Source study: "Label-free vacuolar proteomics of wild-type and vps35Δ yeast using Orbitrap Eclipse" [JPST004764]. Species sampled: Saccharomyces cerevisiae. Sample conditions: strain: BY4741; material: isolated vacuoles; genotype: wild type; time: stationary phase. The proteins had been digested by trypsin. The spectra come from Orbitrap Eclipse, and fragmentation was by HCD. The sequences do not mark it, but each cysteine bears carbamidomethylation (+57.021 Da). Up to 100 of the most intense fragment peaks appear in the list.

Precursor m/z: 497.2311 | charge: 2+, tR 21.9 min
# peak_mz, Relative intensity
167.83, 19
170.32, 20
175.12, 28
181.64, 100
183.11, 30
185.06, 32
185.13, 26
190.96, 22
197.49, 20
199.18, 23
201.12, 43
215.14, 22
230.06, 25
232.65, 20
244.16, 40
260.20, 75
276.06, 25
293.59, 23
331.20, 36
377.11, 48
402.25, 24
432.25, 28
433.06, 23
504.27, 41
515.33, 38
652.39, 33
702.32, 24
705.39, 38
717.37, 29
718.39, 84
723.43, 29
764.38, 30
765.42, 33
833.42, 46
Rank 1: CDTLEDLK
Probability: 99%
Molecular formula: C40H68N10O17S; Theoretical neutral mass: 992.4485 Da; Mass error: -0.8 ppm; Matched intensity: 27%; Bonds covered: 5 of 7; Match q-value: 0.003; Protein match: V-type proton ATPase subunit d (VMA6, P32366); Position in protein: 36-43; Neutral mass: 992.448 Da; Peptide ends: one end was not made by the enzyme
Peak annotations: 260.20 y2+, 276.06 b2+, 377.11 b3+, 504.27 y4+, 718.39 y6+, 833.42 y7+